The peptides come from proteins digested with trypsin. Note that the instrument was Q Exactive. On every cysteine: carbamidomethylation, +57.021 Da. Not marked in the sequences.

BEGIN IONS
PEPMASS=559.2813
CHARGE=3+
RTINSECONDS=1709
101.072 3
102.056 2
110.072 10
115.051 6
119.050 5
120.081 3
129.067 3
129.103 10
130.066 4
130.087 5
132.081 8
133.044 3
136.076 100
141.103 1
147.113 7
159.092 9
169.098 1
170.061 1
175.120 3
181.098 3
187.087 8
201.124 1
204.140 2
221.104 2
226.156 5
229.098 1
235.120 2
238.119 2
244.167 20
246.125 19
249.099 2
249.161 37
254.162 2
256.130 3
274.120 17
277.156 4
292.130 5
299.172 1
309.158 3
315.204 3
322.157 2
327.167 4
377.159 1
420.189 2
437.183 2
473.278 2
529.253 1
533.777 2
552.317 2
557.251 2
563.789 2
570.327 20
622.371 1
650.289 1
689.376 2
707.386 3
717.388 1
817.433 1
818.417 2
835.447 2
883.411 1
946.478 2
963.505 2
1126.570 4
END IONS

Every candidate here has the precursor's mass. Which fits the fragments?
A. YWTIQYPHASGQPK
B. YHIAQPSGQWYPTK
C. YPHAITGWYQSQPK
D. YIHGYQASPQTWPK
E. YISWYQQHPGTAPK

Answer: E

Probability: 99%
Fragment annotation: 101.072 = Q immonium, 110.072 = H immonium, 129.103 = y1-H2O+, 130.087 = y1-NH3+, 136.076 = Y immonium, 141.103 = int(AP-CO), 147.113 = y1+, 159.092 = W immonium, 169.098 = int(AP), 201.124 = int(IS), 226.156 = y2-H2O+, 235.120 = int(HP), 238.119 = int(PGT-H2O), 244.167 = y2+, 246.125 = int(SW-CO), 249.161 = a2+, 256.130 = int(PGT), 274.120 = int(SW), 277.156 = b2+, 292.130 = int(YQ), 315.204 = y3+, 327.167 = int(PGTA), 420.189 = int(YQQ), 437.183 = int(SWY), 473.278 = y5+, 552.317 = y6-H2O+, 557.251 = int(YQQH), 563.789 = y10++, 570.327 = y6+, 689.376 = y7-H2O+, 707.386 = y7+, 817.433 = y8-H2O+, 818.417 = y8-NH3+, 835.447 = y8+, 946.478 = y9-NH3+, 963.505 = y9+, 1126.570 = y10+